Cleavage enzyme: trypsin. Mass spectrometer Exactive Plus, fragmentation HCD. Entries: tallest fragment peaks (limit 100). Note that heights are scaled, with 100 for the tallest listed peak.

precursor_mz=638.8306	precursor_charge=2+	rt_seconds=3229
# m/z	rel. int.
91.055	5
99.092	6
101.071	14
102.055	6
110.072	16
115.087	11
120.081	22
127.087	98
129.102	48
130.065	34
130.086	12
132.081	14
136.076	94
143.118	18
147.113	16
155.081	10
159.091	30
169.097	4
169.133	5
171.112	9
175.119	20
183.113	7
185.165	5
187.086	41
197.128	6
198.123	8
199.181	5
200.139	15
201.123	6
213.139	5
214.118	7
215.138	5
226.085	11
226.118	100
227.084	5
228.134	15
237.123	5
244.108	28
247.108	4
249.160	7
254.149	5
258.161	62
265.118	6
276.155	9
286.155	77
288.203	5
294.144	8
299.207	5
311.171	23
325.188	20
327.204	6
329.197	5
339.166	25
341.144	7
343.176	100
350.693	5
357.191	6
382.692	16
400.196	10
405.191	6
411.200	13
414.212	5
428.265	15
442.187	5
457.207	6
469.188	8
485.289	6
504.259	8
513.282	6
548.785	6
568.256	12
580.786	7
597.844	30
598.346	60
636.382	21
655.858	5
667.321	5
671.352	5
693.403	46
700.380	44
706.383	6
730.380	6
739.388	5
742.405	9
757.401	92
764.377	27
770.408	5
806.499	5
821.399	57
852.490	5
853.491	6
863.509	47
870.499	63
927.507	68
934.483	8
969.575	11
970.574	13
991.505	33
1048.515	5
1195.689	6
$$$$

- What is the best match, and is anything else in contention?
  VWGIGPVVM(+15.99)M(+15.99)R
Confidence: 99%

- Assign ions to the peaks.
  159.091: Imm-W, 175.119: y1, 228.134: int GIG, 254.149: int GPV, 258.161: a2, 286.155: b2, 325.188: int GIGP, 343.176: b3, 350.693: y6-64^2, 357.191: int WGI, 382.692: y6^2, 405.191: y3-64, 411.200: y7^2, 414.212: int WGIG, 469.188: y3, 485.289: a5, 504.259: y4-64, 513.282: b5, 568.256: y4, 580.786: y10-17^2, 667.321: y5, 700.380: y6-64, 757.401: y7-64, 764.377: y6, 821.399: y7, 927.507: y9-64, 934.483: y8, 991.505: y9

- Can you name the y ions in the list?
  y1, y3, y4, y5, y6, y7, y8 and y9.

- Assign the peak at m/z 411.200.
  The peak at m/z 411.200 is y7^2: the last 7 residues (GPVVMMR), charge 2+.

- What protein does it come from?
  Sulfide dehydrogenase (Flavoprotein) subunit SudB (Moth_1518, Q2RIB2), residues 184 to 194 (other genes whose proteins hold it: 2).